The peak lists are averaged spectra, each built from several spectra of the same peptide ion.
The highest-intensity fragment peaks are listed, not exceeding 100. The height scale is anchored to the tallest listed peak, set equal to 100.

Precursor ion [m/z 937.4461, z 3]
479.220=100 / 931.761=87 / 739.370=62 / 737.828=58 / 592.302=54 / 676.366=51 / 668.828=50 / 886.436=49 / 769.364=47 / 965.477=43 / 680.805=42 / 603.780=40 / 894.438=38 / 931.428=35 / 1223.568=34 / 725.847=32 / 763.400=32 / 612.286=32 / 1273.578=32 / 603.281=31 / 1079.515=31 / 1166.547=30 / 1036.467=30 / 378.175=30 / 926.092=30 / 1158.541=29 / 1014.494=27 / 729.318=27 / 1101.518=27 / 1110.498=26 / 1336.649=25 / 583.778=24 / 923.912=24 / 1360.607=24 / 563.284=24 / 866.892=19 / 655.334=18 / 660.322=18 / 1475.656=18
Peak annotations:
ion	m/z
y_3 +C[+57.0215]AK	378.175
y_4 +T	479.220
y_5 +I	592.302
y_6 +F	739.370
y_7 +F	886.436
y_8 +Q	1014.494
y_9 +S	1101.518
y_10 +G	1158.541
y_11 +N[+0.9840]	1273.578
y_12 +S	1360.607
y_12++	680.805
y_13++ +N	737.828
b_6	563.284
b_7 +L	676.366
b_8 +S	763.400
b_9 +M	894.438
b_10 +A	965.477
b_11 +N	1079.515
b_12 +S	1166.547
b_12++	583.778
b_13 +G	1223.568
b_13++	612.286
b_14 +I	1336.649
b_14++	668.828
b_15++ +N	725.847
b_16++ +S	769.364
b_21++	1036.467
y_13-NH3++	729.318
b_13-H2O++	603.281
b_13-NH3++	603.780
b_14-NH3++	660.322
p-H2O+++	931.428
p-NH3+++	931.761
Shortlist:
1) HTGPGLLSMANSGINSN[+0.9840]GSQFFITC[+57.0215]AK, 99%
Mods: deamidation on N17 and carbamidomethylation on C25
Molecular formula: C120H188N34O40S2
Monoisotopic mass: 2809.3163 Da
Bond coverage: 19 of 26
Order taken from the database: H1-L6, C25-K27

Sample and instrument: Sample: Zea mays. MS2 fragmentation method: CID.